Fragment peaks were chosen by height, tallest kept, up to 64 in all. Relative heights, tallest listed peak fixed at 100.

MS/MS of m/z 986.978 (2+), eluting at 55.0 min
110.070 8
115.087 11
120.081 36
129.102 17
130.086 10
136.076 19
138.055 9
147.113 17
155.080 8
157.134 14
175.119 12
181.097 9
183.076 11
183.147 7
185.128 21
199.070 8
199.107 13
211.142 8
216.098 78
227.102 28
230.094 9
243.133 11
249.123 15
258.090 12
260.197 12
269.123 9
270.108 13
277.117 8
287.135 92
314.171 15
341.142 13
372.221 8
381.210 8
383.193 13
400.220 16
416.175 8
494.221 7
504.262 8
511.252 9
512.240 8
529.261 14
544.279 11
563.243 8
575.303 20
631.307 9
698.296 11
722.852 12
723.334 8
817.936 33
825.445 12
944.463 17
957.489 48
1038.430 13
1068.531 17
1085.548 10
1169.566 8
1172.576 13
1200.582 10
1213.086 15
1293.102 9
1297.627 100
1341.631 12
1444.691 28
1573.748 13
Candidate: SQALEFPDQPD(cam)IAEDLK
Confidence in the match: moderate, 70%
Interpreted peaks:
| m/z | ion |
|---|---|
| 147.11 | y1 |
| 260.20 | y2 |
| 504.26 | y4 |
| 575.30 | y5 |
| 957.49 | y8 |
| 1085.55 | y9 |
| 1200.58 | y10 |
| 1297.63 | y11 |
| 1444.69 | y12 |
| 722.85 | y12 2+ |
| 1573.75 | y13 |
| 216.10 | b2 |
| 287.14 | b3 |
| 400.22 | b4 |
| 529.26 | b5 |
| 129.10 | y1-H2O |
| 130.09 | y1-NH3 |
| 1068.53 | y9-NH3 |
| 199.07 | b2-NH3 |
| 269.12 | b3-H2O |
| 270.11 | b3-NH3 |
| 383.19 | b4-NH3 |
| 511.25 | b5-H2O |
| 512.24 | b5-NH3 |
| 157.13 | AL-CO internal |
| 185.13 | AL internal |
| 243.13 | LE internal |
| 249.12 | EF-CO internal |
| 277.12 | EF internal |
| 314.17 | ALE internal |
| 698.30 | PD(cam)IAED internal |
| 723.33 | PDQPD(cam)I internal |
| 120.08 | imm. F |

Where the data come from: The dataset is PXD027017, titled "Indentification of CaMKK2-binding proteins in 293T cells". Organism of origin: Homo sapiens. Proteins were proteolysed with trypsin. Note that the data were acquired on Q Exactive with HCD fragmentation.